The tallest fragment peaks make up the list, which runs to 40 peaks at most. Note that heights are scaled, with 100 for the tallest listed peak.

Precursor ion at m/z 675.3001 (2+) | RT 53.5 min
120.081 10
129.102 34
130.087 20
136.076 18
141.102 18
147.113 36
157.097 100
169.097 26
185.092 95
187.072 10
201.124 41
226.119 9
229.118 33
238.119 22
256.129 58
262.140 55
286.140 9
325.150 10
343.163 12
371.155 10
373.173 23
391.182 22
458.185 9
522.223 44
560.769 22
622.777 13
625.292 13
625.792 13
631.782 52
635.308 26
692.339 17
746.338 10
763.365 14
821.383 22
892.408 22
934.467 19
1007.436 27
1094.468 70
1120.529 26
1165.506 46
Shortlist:
  SPASDQ(deam)QLMEDK (95%)
Elemental formula: C54H88N14O24S
Calculated mass: 1348.5817 Da
Mass error: +3.0 ppm
Protein match: All-trans-retinol dehydrogenase [NAD(+)] ADH4 (ADH4, P08319)
Residues: 121-132
Fragment assignments:
- y1-H2O+, 129.10
- y1-NH3+, 130.09
- internal-PA-CO, 141.10
- y1+, 147.11
- a2+, 157.10
- internal-PA, 169.10
- b2+, 185.09
- b3-H2O+, 238.12
- b3+, 256.13
- y2+, 262.14
- b4-H2O+, 325.15
- b4+, 343.16
- internal-PASD, 371.16
- y3-H2O+, 373.17
- y3+, 391.18
- b5+, 458.19
- y4+, 522.22
- y11-H2O++, 622.78
- y11++, 631.78
- y5+, 635.31
- y6-NH3+, 746.34
- y6+, 763.37
- y7+, 892.41
- y8+, 1007.44
- y9+, 1094.47
- y10+, 1165.51

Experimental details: The origin of the sample is Homo sapiens. Conditions of this sample: method: Q Exactive, LC-MS/MS. Proteins were subjected to digestion with trypsin. Fragmentation by HCD.